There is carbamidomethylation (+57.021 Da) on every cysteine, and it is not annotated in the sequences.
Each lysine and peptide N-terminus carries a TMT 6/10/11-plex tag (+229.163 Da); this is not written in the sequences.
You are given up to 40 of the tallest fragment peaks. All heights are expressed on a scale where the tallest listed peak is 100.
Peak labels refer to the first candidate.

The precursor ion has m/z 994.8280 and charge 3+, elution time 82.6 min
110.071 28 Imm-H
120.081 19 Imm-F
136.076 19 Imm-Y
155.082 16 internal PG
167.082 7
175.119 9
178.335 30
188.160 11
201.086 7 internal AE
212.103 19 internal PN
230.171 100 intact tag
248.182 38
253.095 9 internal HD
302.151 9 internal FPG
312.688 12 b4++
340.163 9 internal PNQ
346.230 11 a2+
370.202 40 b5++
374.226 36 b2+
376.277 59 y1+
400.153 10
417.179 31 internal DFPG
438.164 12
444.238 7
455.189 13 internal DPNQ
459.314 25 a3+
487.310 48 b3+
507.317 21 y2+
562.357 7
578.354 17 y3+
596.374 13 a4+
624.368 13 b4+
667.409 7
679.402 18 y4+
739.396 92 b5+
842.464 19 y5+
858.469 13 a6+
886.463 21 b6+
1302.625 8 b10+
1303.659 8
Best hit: GSIHDFPGFDPNQDAEALYTAMK
Probability: 99%
Not ruled out: nothing close
Monoisotopic mass: 2981.4635 Da; Error: -0.4 ppm; Backbone bonds with an ion: 11 of 22; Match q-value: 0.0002; Protein: Annexin A6 (ANXA6, P08133); Protein positions: 12-34

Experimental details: Source species: Homo sapiens. Conditions of this sample: material: lower extremity artery. For digestion, trypsin was used. The mass spectrometer used was TripleTOF 5600, with HCD as the fragmentation method.